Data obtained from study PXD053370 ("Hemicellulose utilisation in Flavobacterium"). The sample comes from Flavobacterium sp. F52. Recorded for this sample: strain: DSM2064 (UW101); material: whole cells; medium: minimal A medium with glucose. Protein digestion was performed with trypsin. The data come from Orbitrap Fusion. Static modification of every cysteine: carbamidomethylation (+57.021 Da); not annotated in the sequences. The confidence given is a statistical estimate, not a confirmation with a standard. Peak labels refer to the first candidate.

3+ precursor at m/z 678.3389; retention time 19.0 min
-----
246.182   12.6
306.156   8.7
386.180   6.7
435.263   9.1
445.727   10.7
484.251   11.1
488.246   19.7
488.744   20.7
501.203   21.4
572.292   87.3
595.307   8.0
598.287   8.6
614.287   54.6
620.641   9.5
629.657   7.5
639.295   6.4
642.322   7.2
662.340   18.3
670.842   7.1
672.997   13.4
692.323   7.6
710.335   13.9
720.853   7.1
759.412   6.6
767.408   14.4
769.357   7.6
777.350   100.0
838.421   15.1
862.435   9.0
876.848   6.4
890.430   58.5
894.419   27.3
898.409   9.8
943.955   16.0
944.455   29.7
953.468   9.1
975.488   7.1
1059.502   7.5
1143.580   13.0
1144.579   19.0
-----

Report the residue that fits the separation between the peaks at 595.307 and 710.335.
Observed 115.028, residue mass 115.027, matched to aspartate (D).

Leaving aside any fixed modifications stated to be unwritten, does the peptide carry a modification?
No modifications to list.

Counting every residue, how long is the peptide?
The peptide has 17 residues.

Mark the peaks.
246.18 [y2 +VK]; 595.31 [y5 +GYE]; 710.34 [y6 +D]; 838.42 [y7 +K]; 975.49 [y8 +H]; 488.25 [y8++]; 1143.58 [y10 +PA]; 572.29 [y10++]; 386.18 [b3 +RND]; 501.20 [b4 +D]; 614.29 [b5 +I]; 777.35 [b6 +Y]; 890.43 [b7 +I]; 445.73 [b7++]; 598.29 [b10++ +PAH]; 662.34 [b11++ +K]; 894.42 [b15++]; 943.96 [b16++ +V]; 692.32 [y6-H2O]; 862.44 [a7]; 306.16 [internal-PAH]; 488.74 [y8++ M+1]; 944.46 [b16++ M+1]

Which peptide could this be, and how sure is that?
RNDDIYIPAHKDGYEVK (very high)